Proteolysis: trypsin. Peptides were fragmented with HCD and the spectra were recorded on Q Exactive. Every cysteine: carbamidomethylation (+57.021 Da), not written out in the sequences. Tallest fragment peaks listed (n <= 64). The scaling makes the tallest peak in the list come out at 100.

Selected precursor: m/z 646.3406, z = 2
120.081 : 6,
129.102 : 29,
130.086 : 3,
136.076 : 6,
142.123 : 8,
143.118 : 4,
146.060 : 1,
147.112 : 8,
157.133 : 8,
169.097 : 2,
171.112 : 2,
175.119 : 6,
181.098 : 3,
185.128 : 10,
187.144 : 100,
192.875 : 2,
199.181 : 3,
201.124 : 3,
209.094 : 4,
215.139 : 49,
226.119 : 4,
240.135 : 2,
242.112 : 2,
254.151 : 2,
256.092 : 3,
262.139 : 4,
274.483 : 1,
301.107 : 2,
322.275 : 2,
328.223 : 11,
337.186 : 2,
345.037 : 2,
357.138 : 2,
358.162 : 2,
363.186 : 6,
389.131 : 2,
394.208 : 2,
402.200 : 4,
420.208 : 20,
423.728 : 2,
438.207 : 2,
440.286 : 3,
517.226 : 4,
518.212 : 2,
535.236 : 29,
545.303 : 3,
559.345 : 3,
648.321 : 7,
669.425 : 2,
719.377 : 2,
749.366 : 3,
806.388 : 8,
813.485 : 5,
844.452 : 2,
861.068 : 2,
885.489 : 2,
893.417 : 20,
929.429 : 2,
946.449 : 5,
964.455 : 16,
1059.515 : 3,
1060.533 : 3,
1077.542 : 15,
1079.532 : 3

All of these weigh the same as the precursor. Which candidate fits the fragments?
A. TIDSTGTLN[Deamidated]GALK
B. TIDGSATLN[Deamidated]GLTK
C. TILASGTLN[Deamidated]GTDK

TILASGTLN[Deamidated]GTDK, choice C.

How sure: almost certain
Peak assignments: 147.112: y1 +K, 262.139: y2 +D, 363.186: y3 +T, 420.208: y4 +G, 535.236: y5 +N[Deamidated], 648.321: y6 +L, 749.366: y7 +T, 806.388: y8 +G, 893.417: y9 +S, 964.455: y10 +A, 1077.542: y11 +L, 215.139: b2 +TI, 328.223: b3 +L, 129.102: y1-18, 130.086: y1-17, 402.200: y4-18, 517.226: y5-18, 518.212: y5-17, 438.207: y9-18^2+, 946.449: y10-18, 187.144: a2, 157.133: int. LA-28, 185.128: int. LA, 389.131: int. N[Deamidated]GTD